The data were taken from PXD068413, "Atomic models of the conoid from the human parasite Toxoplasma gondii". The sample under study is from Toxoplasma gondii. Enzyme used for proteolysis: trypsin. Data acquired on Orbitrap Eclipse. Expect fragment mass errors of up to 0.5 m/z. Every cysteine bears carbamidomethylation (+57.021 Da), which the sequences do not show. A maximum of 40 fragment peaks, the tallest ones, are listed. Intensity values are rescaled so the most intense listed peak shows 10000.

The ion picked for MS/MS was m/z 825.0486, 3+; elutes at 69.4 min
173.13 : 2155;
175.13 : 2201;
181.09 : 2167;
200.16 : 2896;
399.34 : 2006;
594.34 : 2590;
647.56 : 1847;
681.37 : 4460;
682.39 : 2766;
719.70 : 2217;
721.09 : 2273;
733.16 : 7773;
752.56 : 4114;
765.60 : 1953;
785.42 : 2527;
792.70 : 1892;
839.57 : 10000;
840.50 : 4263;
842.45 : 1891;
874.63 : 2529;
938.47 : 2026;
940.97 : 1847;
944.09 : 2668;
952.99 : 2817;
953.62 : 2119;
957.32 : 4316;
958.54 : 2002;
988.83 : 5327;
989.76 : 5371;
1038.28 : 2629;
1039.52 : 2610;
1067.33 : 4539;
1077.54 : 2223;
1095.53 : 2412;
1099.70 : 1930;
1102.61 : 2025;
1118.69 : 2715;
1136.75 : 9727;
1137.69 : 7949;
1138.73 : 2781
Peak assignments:
- y1 +R, 175.13
- y5, 594.34
- y6 +S, 681.37
- y7 +A, 752.56
- y8 +S, 839.57
- y9 +V, 938.47
- y11 +PT, 1136.75
- b2 +TA, 173.13
- b8, 765.60
- b11 +GCL, 1095.53
- y11-H2O, 1118.69
- y8 isotope, 840.50
- y11 isotope, 1137.69
Likeliest peptide: TATDASAM[Oxidation]GCLLEPTVSASGFSQR 90%
PTMs: oxidation on M8
Precursor error: -0.9 ppm
Intensity explained: 42%
Bond coverage: 10 of 23
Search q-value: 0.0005
Protein: Uncharacterized protein (TGME49_248520, A0A125YQZ6)
Location: 92-115
Organism: Toxoplasma gondii
Order taken from the database: T1-A2, T3-M8, G9-L11, L12-E13, P14-T15, G20-Q23